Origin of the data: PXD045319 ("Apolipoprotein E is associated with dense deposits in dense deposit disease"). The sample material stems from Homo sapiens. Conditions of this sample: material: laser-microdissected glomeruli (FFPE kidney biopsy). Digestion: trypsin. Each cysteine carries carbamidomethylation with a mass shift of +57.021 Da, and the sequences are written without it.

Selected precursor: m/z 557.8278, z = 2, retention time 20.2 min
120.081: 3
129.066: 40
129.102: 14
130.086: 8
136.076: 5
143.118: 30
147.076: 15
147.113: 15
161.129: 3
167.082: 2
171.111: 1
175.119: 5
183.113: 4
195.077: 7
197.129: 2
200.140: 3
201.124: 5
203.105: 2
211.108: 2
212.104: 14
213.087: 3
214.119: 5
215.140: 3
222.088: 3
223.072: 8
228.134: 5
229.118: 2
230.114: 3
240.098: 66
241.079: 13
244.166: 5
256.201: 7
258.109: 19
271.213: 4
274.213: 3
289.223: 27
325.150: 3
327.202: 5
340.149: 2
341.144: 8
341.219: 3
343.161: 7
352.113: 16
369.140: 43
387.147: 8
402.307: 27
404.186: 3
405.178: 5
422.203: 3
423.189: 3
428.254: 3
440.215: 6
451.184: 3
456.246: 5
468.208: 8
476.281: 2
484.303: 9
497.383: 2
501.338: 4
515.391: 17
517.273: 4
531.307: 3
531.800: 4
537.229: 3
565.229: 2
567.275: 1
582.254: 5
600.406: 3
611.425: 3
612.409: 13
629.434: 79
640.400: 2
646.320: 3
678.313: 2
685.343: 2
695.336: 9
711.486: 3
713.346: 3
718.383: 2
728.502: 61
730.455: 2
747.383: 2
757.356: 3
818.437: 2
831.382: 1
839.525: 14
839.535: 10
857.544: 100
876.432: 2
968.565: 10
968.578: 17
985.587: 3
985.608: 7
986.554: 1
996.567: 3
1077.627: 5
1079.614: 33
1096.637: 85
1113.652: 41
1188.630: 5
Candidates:
- EQEVNILK(me)K, 90%
Modified residues: methylation on K8
Elemental formula: C49H87N13O16
Bond coverage: 8 of 8
Protein's organism: Homo sapiens
Residues the ladder does not order: none
Annotation:
ion	m/z
y1 +K	147.113
y2 +K(me)	289.223
y3 +L	402.307
y4 +I	515.391
y5 +N	629.434
y6 +V	728.502
y7 +E	857.544
y8 +Q	985.608
b2 +EQ	258.109
b3 +E	387.147
b6 +VNI	713.346
y1-H2O	129.102
y1-NH3	130.086
y2-H2O	271.213
y4-H2O	497.383
y5-NH3	612.409
y7-H2O	839.535
y8-NH3	968.578
y8-H2O²⁺	484.303
b2-H2O	240.098
b2-NH3	241.079
b3-H2O	369.140
b4-H2O	468.208
b5-H2O	582.254
b6-H2O	695.336
a2	230.114
int. NI-CO	200.140
int. EV-CO	201.124
int. EV-H2O	211.108
int. VN	214.119
int. NI	228.134
int. EV	229.118
int. LK(me)	256.201
int. EVN-H2O	325.150
int. VNI	327.202
int. NIL	341.219
int. EVN	343.161
int. EVNI	456.246